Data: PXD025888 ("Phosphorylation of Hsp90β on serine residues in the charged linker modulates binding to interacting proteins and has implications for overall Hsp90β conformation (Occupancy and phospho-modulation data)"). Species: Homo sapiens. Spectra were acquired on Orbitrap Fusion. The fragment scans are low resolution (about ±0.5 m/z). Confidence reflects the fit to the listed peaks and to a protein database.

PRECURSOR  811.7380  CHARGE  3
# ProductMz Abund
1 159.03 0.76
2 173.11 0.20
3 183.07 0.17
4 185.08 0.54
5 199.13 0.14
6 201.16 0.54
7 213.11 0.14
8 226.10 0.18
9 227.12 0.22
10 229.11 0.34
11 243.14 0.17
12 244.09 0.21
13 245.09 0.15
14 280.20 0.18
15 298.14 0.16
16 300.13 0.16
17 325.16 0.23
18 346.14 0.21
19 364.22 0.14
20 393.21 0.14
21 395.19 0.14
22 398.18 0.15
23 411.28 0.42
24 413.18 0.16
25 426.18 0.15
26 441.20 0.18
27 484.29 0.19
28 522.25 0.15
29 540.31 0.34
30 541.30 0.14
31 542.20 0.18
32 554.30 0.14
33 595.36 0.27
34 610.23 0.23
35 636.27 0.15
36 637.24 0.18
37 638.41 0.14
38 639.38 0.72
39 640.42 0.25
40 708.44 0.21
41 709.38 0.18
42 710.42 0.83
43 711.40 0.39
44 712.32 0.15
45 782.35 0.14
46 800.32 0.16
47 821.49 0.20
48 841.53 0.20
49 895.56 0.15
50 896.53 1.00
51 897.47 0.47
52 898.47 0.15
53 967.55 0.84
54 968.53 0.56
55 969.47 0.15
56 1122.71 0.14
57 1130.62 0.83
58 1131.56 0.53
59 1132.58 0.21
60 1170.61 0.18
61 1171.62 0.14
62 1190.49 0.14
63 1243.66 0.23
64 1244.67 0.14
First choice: VTYASDYFDQLYAWAVELIR(+10.01) (prob. 99%)
Calculated mass: 2432.1928 Da
Mass error: -0.3 ppm
Cleavages seen: 15 of 19
From protein: Glutamine--tRNA ligase (QARS1, P47897)
Position in protein: 332-351
Precursor neutral mass: 2432.192 Da
Stretches of unproven order: V1-T2, A4-S5, F8-Q10
Fragment matches:
y1	185.08
y2	298.14
y3	411.28
y4	540.31
y5	639.38
y6	710.42
y7	896.53
y8	967.55
y8²⁺	484.29
y9	1130.62
y10	1243.66
b2	201.16
b3	364.22
b5	522.25
b6	637.24
b7	800.32
b10	1190.49
y2-H2O	280.20
b2-H2O	183.07
b3-H2O	346.14
b7-H2O	782.35
a2	173.11
imm(W)	159.03
y4 M+1	541.30
y5 M+1	640.42
y6 M+1	711.40
y7 M+1	897.47
y8 M+1	968.53
y9 M+1	1131.56
y10 M+1	1244.67